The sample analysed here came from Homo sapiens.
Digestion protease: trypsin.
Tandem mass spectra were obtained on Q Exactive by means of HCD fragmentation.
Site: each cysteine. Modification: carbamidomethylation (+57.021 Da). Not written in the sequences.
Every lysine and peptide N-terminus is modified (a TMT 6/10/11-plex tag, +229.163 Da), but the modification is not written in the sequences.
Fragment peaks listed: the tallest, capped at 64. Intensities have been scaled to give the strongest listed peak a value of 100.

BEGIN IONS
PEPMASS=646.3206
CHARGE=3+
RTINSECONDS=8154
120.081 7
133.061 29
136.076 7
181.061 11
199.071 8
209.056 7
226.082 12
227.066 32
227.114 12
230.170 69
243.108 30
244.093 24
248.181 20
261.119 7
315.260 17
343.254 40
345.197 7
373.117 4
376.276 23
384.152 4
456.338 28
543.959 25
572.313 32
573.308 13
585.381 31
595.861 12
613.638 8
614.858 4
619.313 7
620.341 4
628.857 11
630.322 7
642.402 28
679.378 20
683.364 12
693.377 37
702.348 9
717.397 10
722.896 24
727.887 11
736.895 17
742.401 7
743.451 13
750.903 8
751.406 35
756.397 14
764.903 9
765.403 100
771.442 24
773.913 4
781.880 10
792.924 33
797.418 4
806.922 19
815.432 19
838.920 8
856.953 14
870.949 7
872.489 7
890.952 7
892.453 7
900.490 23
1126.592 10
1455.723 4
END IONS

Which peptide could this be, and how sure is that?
{"LLEGEESRLESGM(ox)QN": "near certain"}

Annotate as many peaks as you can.
b_12(2+)	765.403
intact tag	230.170
b_1	343.254
b_10(2+)	693.377
b_8(2+)	572.313
b_3	585.381
y_2-H2O	243.108
y_1	133.061
b_4	642.402
b_2	456.338
y_2-NH3	244.093
b_5	771.442
b_6	900.490
a_1	315.260
b_11(2+)	736.895
b_12-H2O(2+)	756.397
a_5	743.451
b_11-H2O(2+)	727.887
b_9(2+)	628.857
b_8-NH3	1126.592
b_13(2+)	838.920
a_6	872.489
y_2	261.119
b_9-NH3(2+)	620.341

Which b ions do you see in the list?
b1, b2, b3, b4, b5, b6, b8, b9, b10, b11, b12 and b13.

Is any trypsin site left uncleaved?
The enzyme failed to cut after R8, giving a count of 1.